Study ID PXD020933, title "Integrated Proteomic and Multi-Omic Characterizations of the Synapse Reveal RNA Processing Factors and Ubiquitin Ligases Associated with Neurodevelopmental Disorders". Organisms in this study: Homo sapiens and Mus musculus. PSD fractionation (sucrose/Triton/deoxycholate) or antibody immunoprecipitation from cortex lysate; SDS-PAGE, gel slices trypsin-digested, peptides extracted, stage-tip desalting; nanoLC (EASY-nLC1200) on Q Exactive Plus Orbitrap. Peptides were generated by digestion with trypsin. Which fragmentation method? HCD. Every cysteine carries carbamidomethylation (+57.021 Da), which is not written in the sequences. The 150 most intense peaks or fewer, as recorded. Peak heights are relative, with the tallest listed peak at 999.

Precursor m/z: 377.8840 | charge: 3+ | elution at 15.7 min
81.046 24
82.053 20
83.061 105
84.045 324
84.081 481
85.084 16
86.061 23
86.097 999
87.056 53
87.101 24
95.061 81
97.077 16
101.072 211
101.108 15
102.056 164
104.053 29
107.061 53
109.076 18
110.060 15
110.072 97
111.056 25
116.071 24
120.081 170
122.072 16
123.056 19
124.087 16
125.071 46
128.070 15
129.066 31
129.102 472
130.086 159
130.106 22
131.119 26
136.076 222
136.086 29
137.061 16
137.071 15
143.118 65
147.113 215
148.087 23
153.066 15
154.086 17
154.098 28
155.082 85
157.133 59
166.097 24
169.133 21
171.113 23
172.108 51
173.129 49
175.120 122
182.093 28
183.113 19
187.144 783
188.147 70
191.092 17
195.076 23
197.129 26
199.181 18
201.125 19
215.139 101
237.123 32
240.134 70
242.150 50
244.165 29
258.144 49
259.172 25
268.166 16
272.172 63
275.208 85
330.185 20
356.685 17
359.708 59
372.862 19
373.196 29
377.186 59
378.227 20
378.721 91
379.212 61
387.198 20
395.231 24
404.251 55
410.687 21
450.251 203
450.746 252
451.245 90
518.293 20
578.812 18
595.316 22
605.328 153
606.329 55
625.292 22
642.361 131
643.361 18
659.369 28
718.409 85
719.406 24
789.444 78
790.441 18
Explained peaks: {"147.113": "y1", "275.208": "y2", "404.251": "y3", "518.293": "y4", "605.328": "y5", "718.409": "y6", "359.708": "y6++", "789.444": "y7", "395.231": "y7++", "215.139": "b2", "129.102": "y1-H2O", "130.086": "y1-NH3", "450.251": "y8-H2O++", "450.746": "y8-NH3++", "197.129": "b2-H2O", "187.144": "a2", "173.129": "internal LS-CO", "183.113": "internal LS-H2O", "201.125": "internal LS", "240.134": "internal EK-H2O", "242.150": "internal LQ", "258.144": "internal EK", "84.045": "imm E-H2O", "84.081": "imm K-NH3", "86.097": "imm L/I", "87.056": "imm N", "101.072": "imm Q", "101.108": "imm K", "102.056": "imm E", "85.084": "imm K-NH3 isotope", "87.101": "imm L/I isotope", "130.106": "y1-H2O isotope", "188.147": "a2 isotope", "451.245": "y8-NH3++ isotope", "606.329": "y5 isotope", "719.406": "y6 isotope", "790.441": "y7 isotope"}
First choice: TLQALSNEKK
Confidence in the match: 0.99
Not ruled out: none found
Monoisotopic mass: 1130.6295 Da
Precursor mass error: +0.6 ppm
Explained intensity: 69%
Cleavages seen: 8 of 9
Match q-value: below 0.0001
Neutral mass: 1130.630 Da